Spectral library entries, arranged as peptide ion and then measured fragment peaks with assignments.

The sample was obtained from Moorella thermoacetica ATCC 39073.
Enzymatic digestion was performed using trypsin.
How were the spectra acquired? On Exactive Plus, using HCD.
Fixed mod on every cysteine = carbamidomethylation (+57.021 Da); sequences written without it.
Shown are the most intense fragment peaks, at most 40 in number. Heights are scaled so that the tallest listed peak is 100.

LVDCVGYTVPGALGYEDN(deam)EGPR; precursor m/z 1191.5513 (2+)
<pre>
1375.610; 100 y(13)
458.234; 37 y(4)
573.261; 30 y(5)
1795.806; 17 y(17)
1575.728; 16 y(15)
329.192; 13 y(3)
1037.414; 10 y(9)
1474.676; 9 y(14)
688.292; 9 y(6)
397.206; 7
1374.634; 7
488.214; 7 b(4)
1150.500; 6 y(10)
890.403; 6 b(8)-18
284.123; 6 int. EGP
375.132; 6 int. VDC
1278.558; 5 y(12)
1357.601; 5 y(13)-18
1738.781; 5 y(16)
213.159; 4 b(2)
328.186; 4 b(3)
276.063; 4 int. DC
587.286; 4 b(5)
989.470; 4 b(9)-18
777.320; 4
185.164; 4 a(2)
1358.582; 4 y(13)-17
496.276; 3
826.409; 3
432.151; 3 int. DCVG
175.119; 3 y(1)
260.106; 3 int. CV
727.341; 3
317.128; 3 int. CVG
403.197; 3
572.282; 3
678.254; 3
345.213; 3
908.413; 3 b(8)
555.252; 3 y(5)-18
</pre>
Match probability: 0.98

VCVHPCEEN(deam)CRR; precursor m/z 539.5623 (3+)
<pre>
561.226; 100 y(8)^2
246.129; 60 y(3)^2
301.059; 54
300.062; 43
260.106; 38 b(2)
418.034; 28
299.061; 27
175.119; 26 y(1)
679.290; 22 y(10)^2
491.251; 21 y(3)
117.103; 20
629.755; 20 y(9)^2
759.306; 16 y(11)^2
237.134; 16 int. VH
506.540; 15 y(11)^3
167.055; 14
232.111; 13 a(2)
417.035; 12
631.202; 12 int. PCEEN(deam)
620.750; 12 y(9)-18^2
303.642; 12 y(4)^2
397.165; 11 int. CVH
420.173; 11 y(9)^3
243.080; 11
166.061; 10
506.108; 10
496.230; 9 b(4)
209.139; 9 int. VH-28
552.716; 9 y(8)-17^2
149.045; 8
468.239; 8 a(4)
268.165; 8
552.221; 7 y(8)-18^2
258.090; 7 int. PC
220.109; 7
512.698; 7 y(7)^2
303.056; 7
362.026; 7
419.033; 7
235.119; 7 int. HP
</pre>
Match probability: 0.99

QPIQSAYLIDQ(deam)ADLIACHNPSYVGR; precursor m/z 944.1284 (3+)
<pre>
678.353; 100 y(6)
1160.520; 95 y(10)
938.132; 69 precursor-18^3
1089.483; 50 y(9)
926.456; 49
792.398; 45 y(7)
929.455; 42 y(8)
925.953; 39
1273.608; 39 y(11)
965.455; 38 y(17)^2
862.991; 37
242.149; 37 int. IQ
908.912; 32 y(16)^2
339.201; 32 b(3)
590.290; 32
1182.567; 29 y(21)^2
1426.676; 29 b(13)-18
1022.001; 28 y(18)^2
1103.521; 27 y(19)^2
450.236; 26 b(4)-17
243.132; 26
996.543; 26 b(9)-18
519.252; 25
770.385; 24 b(7)-18
771.371; 24 b(7)-17
232.139; 21 y(2)
431.138; 20 int. DQ(deam)AD
215.138; 20
300.153; 20 int. ADL
883.467; 19 b(8)-18
1111.570; 19 b(10)-18
1152.104; 18
356.217; 18
1068.014; 17 b(19)-18^2
1386.679; 17 y(12)
1501.705; 17 y(13)
1142.565; 17
1174.553; 17
331.208; 17 y(3)
208.107; 16 b(2)-18
</pre>
Match probability: 0.95